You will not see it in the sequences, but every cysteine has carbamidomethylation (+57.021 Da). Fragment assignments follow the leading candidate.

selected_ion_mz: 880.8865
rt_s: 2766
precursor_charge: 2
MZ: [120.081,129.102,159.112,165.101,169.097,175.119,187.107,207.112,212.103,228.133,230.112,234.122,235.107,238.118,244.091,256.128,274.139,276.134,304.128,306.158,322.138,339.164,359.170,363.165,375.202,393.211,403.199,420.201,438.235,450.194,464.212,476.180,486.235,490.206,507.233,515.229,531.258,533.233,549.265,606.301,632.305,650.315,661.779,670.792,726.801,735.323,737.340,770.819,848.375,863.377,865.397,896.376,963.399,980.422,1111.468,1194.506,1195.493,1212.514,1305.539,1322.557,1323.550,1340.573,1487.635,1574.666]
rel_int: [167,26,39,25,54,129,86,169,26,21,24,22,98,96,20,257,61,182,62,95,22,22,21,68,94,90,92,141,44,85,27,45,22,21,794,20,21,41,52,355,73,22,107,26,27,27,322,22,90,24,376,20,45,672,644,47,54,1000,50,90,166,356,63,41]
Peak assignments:
y10	1212.514
y4	507.233
y8	980.422
y9	1111.468
y7	865.397
y11	1340.573
y5	606.301
y6	737.340
b3-H2O	256.128
int FQ	276.134
int SF-CO	207.112
F immonium	120.081
y3	420.201
y1	175.119
y11-H2O++	661.779
int SF	235.107
y2	306.158
b4-H2O	403.199
y7-NH3	848.375
y11-H2O	1322.557
b2	187.107
int SSFQ	450.194
b6-H2O	632.305
int SFQ	363.165
y12	1487.635
int SSF-H2O	304.128
b3	274.139
y10-NH3	1195.493
b2-H2O	169.097
b5	549.265
y10-H2O	1194.506
int QTMD	476.180
y8-NH3	963.399
y13	1574.666
a2	159.112
int SFQT	464.212
y12-H2O++	735.323
y11++	670.792
int QT-H2O	212.103
int QT	230.112
b6	650.315
int SSF	322.138
b5-H2O	531.258
y4-NH3	490.206
b8	896.376
int DQ	244.091
First choice: VSSFQTMDQMVSNMR
Confidence: 0.99
PTMs: none; Elemental formula: C71H117N21O25S3; Error: -6.1 ppm; Matched intensity: 90%; Protein: Myeloid leukemia factor 1 (MLF1, P58340); Precursor neutral mass: 1759.758 Da; Stretches of unproven order: V1-S2

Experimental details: Organism(s): Homo sapiens. Fragmentation: HCD.